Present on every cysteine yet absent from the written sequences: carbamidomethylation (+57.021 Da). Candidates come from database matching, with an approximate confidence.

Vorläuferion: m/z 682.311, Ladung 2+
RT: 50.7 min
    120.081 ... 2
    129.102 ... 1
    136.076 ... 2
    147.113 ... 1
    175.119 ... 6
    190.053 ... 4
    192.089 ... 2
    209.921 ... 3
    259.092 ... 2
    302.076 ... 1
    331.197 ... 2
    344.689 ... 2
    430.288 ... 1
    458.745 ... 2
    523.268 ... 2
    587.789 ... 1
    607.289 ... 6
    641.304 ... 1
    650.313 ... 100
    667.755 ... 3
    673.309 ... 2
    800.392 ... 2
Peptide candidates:
1. (+42.01)-M(+15.99)EEVEEEVRR (firm, 99%)
Mods: acetylation on the N-terminus and oxidation on M1
Formula: C54H90N16O23S
Calculated monoisotopic mass: 1362.6085 Da
Matched intensity: 82%
Cleavages seen: 6 of 9
Precursor neutral mass: 1362.607 Da
Order not shown by the fragments: V4-E5, V8-R9
Annotated peaks:
    120.081 ... 2 ?
    129.102 ... 1 ?
    136.076 ... 2 ?
    147.113 ... 1 ?
    175.119 ... 6 y1
    190.053 ... 4 b1
    192.089 ... 2 ?
    209.921 ... 3 ?
    259.092 ... 2 ?
    302.076 ... 1 ?
    331.197 ... 2 ?
    344.689 ... 2 y5^2
    430.288 ... 1 y3
    458.745 ... 2 y7^2
    523.268 ... 2 y8^2
    587.789 ... 1 y9^2
    607.289 ... 6 ?
    641.304 ... 1 ?
    650.313 ... 100 precursor-CH4SO^2
    667.755 ... 3 ?
    673.309 ... 2 precursor-H2O^2
    800.392 ... 2 y6-NH3

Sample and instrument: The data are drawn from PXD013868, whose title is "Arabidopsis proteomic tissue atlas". Sampled organism(s): Arabidopsis thaliana. Atlas of the proteome and phosphoproteome of 30 tissues of Arabidopsis thaliana Col-0, with protein complex profiling by size-exclusion chromatography in leaf, flower and root, and a seed protein chase experiment with cycloheximide or MG132 over 8 to 24 h. Each sample was deeply fractionated offline, so runs are fractions of samples. Tissues homogenized, trypsin digested; full proteome fractionated by hydrophilic strong anion exchange (24 fractions), phosphopeptides IMAC-enriched and basic RP fractionated; native SEC (Superose 6, 80 fractions); DDA on Q Exactive HF. The sample: strain: Columbia-0; genotype: wild type. enzyme=trypsin. Setup: Q Exactive HF, HCD.